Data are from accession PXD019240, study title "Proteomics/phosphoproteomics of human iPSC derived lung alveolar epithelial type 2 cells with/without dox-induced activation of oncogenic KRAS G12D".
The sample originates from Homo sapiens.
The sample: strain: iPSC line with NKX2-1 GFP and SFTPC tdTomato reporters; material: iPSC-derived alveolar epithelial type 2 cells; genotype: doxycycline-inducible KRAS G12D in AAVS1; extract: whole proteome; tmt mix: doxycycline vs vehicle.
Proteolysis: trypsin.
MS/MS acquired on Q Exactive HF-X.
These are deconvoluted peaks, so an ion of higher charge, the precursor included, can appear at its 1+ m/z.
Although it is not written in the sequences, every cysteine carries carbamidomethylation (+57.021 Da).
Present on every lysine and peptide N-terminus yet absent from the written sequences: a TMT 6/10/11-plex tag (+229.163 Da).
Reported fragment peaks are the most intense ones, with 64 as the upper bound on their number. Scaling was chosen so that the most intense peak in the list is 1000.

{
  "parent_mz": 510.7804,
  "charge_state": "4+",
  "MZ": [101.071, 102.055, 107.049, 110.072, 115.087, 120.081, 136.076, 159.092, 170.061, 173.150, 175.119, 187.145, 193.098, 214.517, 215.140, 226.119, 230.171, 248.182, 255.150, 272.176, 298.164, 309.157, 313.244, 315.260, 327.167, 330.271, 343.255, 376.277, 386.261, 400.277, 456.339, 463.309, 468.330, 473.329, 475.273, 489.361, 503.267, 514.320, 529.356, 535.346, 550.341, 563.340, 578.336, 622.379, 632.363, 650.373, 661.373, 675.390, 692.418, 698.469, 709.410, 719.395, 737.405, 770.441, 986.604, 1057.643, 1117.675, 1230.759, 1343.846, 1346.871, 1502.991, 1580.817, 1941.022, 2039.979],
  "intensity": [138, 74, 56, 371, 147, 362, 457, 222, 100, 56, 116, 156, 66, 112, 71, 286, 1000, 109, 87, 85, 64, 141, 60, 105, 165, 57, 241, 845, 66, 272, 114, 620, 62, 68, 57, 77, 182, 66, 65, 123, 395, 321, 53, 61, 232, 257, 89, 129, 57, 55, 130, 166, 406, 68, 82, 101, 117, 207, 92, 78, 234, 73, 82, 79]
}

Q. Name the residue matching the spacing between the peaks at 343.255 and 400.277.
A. Difference 57.022, in line with glycine (G) (residue mass 57.021).

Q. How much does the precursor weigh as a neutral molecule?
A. It is 2039.092 Da, since (m/z − 1.00728) × 4 gives that value.

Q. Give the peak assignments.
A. 376.277 [y1+ +K], 463.309 [y2+ +S], 550.341 [y3+ +S], 343.255 [b1+ +I], 400.277 [b2+ +G], 563.340 [b3+ +Y], 650.373 [b4+ +S], 737.405 [b5+ +S], 661.373 [y4-NH3+], 632.363 [b4-H2O+], 719.395 [b5-H2O+], 315.260 [a1+], 535.346 [a3+], 622.379 [a4+], 709.410 [a5+], 187.145 [int TL-CO], 215.140 [int TL], 226.119 [int PQ], 309.157 [int PQT-H2O], 327.167 [int PQT], 101.071 [Q immonium], 136.076 [Y immonium], 230.171 [intact tag]

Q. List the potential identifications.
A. IGYSSPQTLADQSSK (0.99)

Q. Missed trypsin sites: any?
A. The peptide contains none.

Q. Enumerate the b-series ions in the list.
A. b1, b2, b3, b4 and b5.

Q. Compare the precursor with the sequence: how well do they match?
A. From the calculated m/z, 510.7808, an error of -0.8 ppm follows.